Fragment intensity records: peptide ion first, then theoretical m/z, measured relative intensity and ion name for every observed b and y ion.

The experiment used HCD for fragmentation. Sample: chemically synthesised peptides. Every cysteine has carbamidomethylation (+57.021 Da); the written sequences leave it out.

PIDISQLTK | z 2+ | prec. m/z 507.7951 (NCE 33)
147.11=9.0 <y1>
211.14=24.0 <b2>
248.16=14.0 <y2>
326.17=27.0 <b3>
361.24=11.0 <y3>
439.26=4.0 <b4>
489.30=5.0 <y4>
526.29=2.0 <b5>
576.34=23.0 <y5>
654.35=4.0 <b6>
689.42=19.0 <y6>
767.43=1.0 <b7>
804.45=100.0 <y7>
917.53=35.0 <y8>

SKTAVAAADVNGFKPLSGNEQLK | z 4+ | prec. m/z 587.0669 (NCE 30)
147.11=10.0 <y1>
216.13=10.0 <b2>
259.15=3.0 <y4^2+>
260.20=6.0 <y2>
279.67=3.0 <b6^2+>
315.18=6.0 <b7^2+>
316.17=2.0 <y5^2+>
317.18=2.0 <b3>
350.70=2.0 <b8^2+>
388.22=6.0 <b4>
408.22=9.0 <b9^2+>
487.29=18.0 <b5>
493.27=8.0 <y9^2+>
517.30=3.0 <y4>
543.28=5.0 <b12^2+>
557.32=16.0 <y10^2+>
558.32=33.0 <b6>
620.33=2.0 <y18^3+>
629.36=32.0 <b7>
630.85=4.0 <y11^2+>
631.34=7.0 <y5>
653.34=1.0 <b20^3+>
659.36=33.0 <y12^2+>
688.36=12.0 <y6>
700.40=10.0 <b8>
716.38=100.0 <y13^2+>
765.92=19.0 <y14^2+>
775.39=21.0 <y7>
815.43=78.0 <b9>
823.43=29.0 <y15^2+>
858.95=15.0 <y16^2+>
888.48=4.0 <y8>
894.47=6.0 <y17^2+>
914.49=5.0 <b10>
929.99=2.0 <y18^2+>
985.53=67.0 <y9>
1113.63=5.0 <y10>

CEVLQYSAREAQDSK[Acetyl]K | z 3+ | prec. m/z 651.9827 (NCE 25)
147.11=5.0 <y1>
290.08=38.0 <b2>
317.22=1.0 <y2>
389.15=30.0 <b3>
404.25=4.0 <y3>
502.23=5.0 <b4>
519.28=1.0 <y4>
537.78=3.0 <y9^2+>
581.30=16.0 <y10^2+>
618.79=1.0 <b10^2+>
630.29=2.0 <b5>
647.34=3.0 <y5>
654.31=3.0 <b11^2+>
662.83=32.0 <y11^2+>
718.34=10.0 <b12^2+>
726.86=52.0 <y12^2+>
775.85=1.0 <b13^2+>
783.40=87.0 <y13^2+>
832.93=100.0 <y14^2+>
897.46=11.0 <y15^2+>
1003.52=4.0 <y8>

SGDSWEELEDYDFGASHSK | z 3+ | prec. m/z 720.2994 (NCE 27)
145.06=47.0 <b2>
147.11=12.0 <y1>
234.14=22.0 <y2>
260.09=50.0 <b3>
347.12=33.0 <b4>
367.19=21.0 <y7^2+>
458.24=22.0 <y4>
506.23=7.0 <y9^2+>
529.27=7.0 <y5>
533.20=8.0 <b5>
563.74=7.0 <y10^2+>
586.29=66.0 <y6>
628.26=22.0 <y11^2+>
662.24=12.0 <b6>
684.81=54.0 <y12^2+>
733.36=56.0 <y7>
749.33=49.0 <y13^2+>
791.28=7.0 <b7>
813.85=100.0 <y14^2+>
848.39=50.0 <y8>
904.37=9.0 <b8>
906.89=82.0 <y15^2+>
950.41=72.0 <y16^2+>
1007.92=47.0 <y17^2+>
1011.45=34.0 <y9>
1126.48=44.0 <y10>
1148.44=11.0 <b10>
1255.52=31.0 <y11>
1368.61=26.0 <y12>
1497.65=10.0 <y13>

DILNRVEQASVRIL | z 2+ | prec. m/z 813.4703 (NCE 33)
229.12=11.1 <b2>
691.38=44.4 <b12^2+>
755.96=100.0 <y13^2+>
786.48=11.1 <y7>
1014.59=11.1 <y9>

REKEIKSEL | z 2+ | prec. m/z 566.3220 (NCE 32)
132.10=6.0 <y1>
261.14=5.0 <y2>
348.18=10.0 <y3>
392.74=68.0 <b6^2+>
414.25=8.0 <b3>
436.25=46.0 <b7^2+>
476.27=14.0 <y4>
500.77=98.0 <b8^2+>
543.29=43.0 <b4>
589.36=8.0 <y5>
656.37=50.0 <b5>
784.47=100.0 <b6>
871.50=13.0 <b7>